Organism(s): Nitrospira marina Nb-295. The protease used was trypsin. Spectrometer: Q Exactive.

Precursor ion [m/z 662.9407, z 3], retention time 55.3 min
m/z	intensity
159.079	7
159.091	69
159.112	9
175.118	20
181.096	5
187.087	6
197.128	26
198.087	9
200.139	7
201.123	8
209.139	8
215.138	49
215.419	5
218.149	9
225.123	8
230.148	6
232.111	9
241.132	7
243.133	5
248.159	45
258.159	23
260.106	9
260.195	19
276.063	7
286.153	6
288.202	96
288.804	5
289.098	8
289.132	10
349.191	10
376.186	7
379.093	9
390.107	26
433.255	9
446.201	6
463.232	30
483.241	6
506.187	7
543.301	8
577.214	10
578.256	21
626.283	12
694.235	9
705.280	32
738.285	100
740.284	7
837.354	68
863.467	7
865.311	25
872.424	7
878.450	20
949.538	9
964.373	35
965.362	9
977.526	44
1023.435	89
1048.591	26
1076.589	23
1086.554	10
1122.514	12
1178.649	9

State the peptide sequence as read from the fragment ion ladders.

In neutral form, the 3+ precursor at m/z 662.9407 has a mass of 1985.800 Da.

y series (read from the C-terminus; start 19.018, water plus a proton):
y2 218.149: +199.131 = possibly A + K
y3 349.191: +131.042 = M
y4 463.232: +114.041 = N
y5 578.256: +115.024 = D
y6 738.285: +160.029 = C(+57.02)
y7 837.354: +99.069 = V
y8 1023.435: +186.081 = W
y9 1122.514: +99.079 = V
From the last y ion to the intact peptide (MH+): 864.29 = residues not identified by this step

Start at 1.007 (a proton) and follow the b series from the N-terminus:
b2 289.132: +288.125 = possibly C(+57.02) + K
b4 506.187: +217.055 = possibly C(+57.02) + G
b5 577.214: +71.027 = A
b6 705.280: +128.066 = Q
b7 865.311: +160.031 = C(+57.02)
b8 964.373: +99.062 = V

Combined: [gap 288.125][gap 217.055]AQC[Carbamidomethyl]VWVC[Carbamidomethyl]DNM[gap 199.131]. These steps give only the mass of each gap.

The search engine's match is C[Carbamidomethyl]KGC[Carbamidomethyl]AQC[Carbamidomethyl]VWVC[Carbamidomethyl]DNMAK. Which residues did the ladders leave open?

- C[Carbamidomethyl]K: calculated 288.126, observed 288.125
- GC[Carbamidomethyl]: calculated 217.052, observed 217.055
- AK: calculated 199.132, observed 199.131
Whole peptide: calculated 1985.804 Da, measured 1985.800.

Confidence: 0.99
Explained peaks: 159.091 is immonium W, 200.139 is y2-H2O, 201.123 is y2-NH3, 218.149 is y2, 232.111 is int C[Carbamidomethyl]V-CO, 258.159 is int VW-CO, 260.106 is int C[Carbamidomethyl]V, 276.063 is int C[Carbamidomethyl]D, 286.153 is int VW, 289.098 is int QC[Carbamidomethyl], 289.132 is b2, 349.191 is y3, 390.107 is int C[Carbamidomethyl]DN, 446.201 is y4-NH3, 463.232 is y4, 506.187 is b4, 577.214 is b5, 578.256 is y5, 705.280 is b6, 738.285 is y6, 837.354 is y7, 865.311 is b7, 964.373 is b8, 1023.435 is y8, 1122.514 is y9